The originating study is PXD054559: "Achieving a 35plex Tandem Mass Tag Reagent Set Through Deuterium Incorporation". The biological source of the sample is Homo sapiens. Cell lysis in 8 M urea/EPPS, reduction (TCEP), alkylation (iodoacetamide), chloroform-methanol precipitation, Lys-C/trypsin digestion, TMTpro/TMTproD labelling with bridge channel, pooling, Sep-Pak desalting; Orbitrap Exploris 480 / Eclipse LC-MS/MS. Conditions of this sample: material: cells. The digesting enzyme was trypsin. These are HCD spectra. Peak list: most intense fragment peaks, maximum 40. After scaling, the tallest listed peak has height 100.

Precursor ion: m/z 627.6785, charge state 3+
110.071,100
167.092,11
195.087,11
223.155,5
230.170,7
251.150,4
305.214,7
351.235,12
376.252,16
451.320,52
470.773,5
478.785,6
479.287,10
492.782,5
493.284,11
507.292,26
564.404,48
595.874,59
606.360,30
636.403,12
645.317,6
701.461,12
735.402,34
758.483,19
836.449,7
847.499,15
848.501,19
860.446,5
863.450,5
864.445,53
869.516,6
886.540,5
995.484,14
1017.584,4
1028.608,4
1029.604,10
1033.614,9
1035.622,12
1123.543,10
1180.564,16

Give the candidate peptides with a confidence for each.
(+304.21)-AMVEEMQGHLK(+304.21) 0.99

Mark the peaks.
imm(H) 110.071, internal GH-CO 167.092, internal GH 195.087, internal HL-CO 223.155, internal HL 251.150, intact tag 305.214, y3 2+ 351.235, b1 376.252, y1 451.320, b2 507.292, y2 564.404, b3 606.360, y3 701.461, b4 735.402, y4 758.483, a5 836.449, b5 864.445, y5-NH3 869.516, y5 886.540, b6 995.484, y6 1017.584, b7 1123.543, b8 1180.564

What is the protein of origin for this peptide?
Transducin beta-like protein 2 (TBL2, Q9Y4P3), residues 407 to 417.

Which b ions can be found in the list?
b1, b2, b3, b4, b5, b6, b7 and b8.

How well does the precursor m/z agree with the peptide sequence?
The error is -0.5 ppm relative to the theoretical m/z of 627.6788.